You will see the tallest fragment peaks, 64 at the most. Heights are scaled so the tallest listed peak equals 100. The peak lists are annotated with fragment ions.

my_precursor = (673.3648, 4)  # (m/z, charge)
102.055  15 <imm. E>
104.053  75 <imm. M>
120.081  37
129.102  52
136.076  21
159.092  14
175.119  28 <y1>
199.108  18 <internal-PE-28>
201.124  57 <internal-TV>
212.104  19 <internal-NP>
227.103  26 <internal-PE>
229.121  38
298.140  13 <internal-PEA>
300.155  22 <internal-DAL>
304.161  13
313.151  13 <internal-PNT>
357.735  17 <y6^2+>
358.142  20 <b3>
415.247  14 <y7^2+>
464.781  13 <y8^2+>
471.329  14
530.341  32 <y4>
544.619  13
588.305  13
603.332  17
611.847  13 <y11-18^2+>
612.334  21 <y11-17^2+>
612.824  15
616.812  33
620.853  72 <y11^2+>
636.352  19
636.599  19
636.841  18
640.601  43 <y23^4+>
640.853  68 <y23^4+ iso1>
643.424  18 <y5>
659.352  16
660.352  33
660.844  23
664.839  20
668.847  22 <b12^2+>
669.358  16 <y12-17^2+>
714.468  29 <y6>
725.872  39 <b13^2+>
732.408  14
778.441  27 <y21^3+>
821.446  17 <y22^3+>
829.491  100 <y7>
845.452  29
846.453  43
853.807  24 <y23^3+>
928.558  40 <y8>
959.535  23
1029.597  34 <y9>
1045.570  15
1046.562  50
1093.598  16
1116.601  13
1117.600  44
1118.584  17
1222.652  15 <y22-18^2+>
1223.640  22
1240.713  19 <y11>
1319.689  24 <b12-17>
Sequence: MPEAELARLPDLNPNTVDALNKLR
Confidence in the match: 99%
Also possible: -
Modified residues: none | Molecular formula: C116H196N34O37S | Calculated monoisotopic mass: 2689.4221 Da | Explained intensity: 59% | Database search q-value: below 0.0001 | Source protein: Lipoprotein signal peptidase (lspA, B2UM85) | Taxon: Akkermansia muciniphila | Observed mass: 2689.430 Da | Residues whose order the peaks leave open: A4-L12, P14-N15, N21-L23

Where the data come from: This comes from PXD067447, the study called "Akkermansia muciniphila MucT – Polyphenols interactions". The sample under study is from Akkermansia muciniphila ATCC BAA-835. Sample details: strain: MucT (ATCC BAA-835); material: cells; medium: basal medium; treatment: vehicle control; time: 12 h. Proteolytic enzyme: trypsin. Peptides were fragmented with HCD and the spectra were recorded on Orbitrap Exploris 480.